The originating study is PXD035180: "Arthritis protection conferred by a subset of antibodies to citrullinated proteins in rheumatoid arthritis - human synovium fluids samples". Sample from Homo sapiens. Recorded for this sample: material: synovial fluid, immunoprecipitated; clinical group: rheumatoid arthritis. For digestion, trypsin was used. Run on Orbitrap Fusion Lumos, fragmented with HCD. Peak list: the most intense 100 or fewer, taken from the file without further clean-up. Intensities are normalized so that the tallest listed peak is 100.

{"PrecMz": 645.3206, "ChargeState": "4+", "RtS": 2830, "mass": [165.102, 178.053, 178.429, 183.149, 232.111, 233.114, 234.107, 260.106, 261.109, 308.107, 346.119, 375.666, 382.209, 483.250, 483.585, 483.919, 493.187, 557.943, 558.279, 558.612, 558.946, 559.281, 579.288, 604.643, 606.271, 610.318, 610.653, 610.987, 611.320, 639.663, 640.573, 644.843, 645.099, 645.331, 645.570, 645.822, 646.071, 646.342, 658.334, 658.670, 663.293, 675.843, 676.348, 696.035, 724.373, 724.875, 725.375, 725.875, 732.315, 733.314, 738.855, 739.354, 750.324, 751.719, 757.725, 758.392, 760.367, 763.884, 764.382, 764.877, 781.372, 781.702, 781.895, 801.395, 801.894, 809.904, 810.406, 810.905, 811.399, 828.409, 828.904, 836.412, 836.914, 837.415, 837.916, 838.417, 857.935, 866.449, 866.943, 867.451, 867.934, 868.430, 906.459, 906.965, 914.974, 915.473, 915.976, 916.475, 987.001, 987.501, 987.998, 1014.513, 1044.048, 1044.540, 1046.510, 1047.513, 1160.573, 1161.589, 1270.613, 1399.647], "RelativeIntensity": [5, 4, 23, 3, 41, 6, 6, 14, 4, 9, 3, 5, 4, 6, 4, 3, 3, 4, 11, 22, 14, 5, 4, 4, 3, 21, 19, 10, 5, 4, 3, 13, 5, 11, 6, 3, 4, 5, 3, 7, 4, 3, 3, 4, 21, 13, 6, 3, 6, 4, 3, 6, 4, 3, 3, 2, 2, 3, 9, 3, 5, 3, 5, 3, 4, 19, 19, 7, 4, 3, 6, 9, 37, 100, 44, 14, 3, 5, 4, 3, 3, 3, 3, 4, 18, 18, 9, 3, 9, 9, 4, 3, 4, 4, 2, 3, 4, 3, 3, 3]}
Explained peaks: {"675.843": "y12^2", "724.373": "y13^2", "483.250": "y13^3", "809.904": "y15^2", "866.449": "y16^2", "914.974": "y17^2", "610.318": "y17^3", "987.001": "y19^2", "658.334": "y19^3", "696.035": "y20^3", "757.725": "y22^3", "308.107": "b2", "493.187": "b4", "606.271": "b5", "663.293": "b6", "750.324": "b7", "801.395": "y15-17^2", "857.935": "y16-17^2", "906.459": "y17-17^2", "732.315": "b7-18", "346.119": "internal C[+57.0215]GQ", "382.209": "internal PLGN", "483.585": "y13^3 M+1", "483.919": "y13^3 M+2", "610.653": "y17^3 M+1", "610.987": "y17^3 M+2", "611.320": "y17^3 M+3", "676.348": "y12^2 M+1", "724.875": "y13^2 M+1", "725.375": "y13^2 M+2", "725.875": "y13^2 M+3", "733.314": "b7-18 M+1", "801.894": "y15-17^2 M+1", "810.406": "y15^2 M+1", "810.905": "y15^2 M+2", "866.943": "y16^2 M+1", "867.451": "y16^2 M+2", "906.965": "y17-17^2 M+1", "915.473": "y17^2 M+1", "915.976": "y17^2 M+2", "916.475": "y17^2 M+3", "987.501": "y19^2 M+1", "987.998": "y19^2 M+2"}
Assignment: FC[+57.0215]GQLGSPLGNPPGKKEFMSQGNK
ID confidence: high, 90%
Could also be: none found
Modified residues: carbamidomethylation on C2; Formula: C112H176N32O34S2; Theoretical neutral mass: 2577.2468 Da; Precursor mass error: +2.5 ppm; Explained intensity: 37%; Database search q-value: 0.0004; Species: Homo sapiens; Order taken from the database: F1-C2, G3-Q4, G10-N11, P13-K24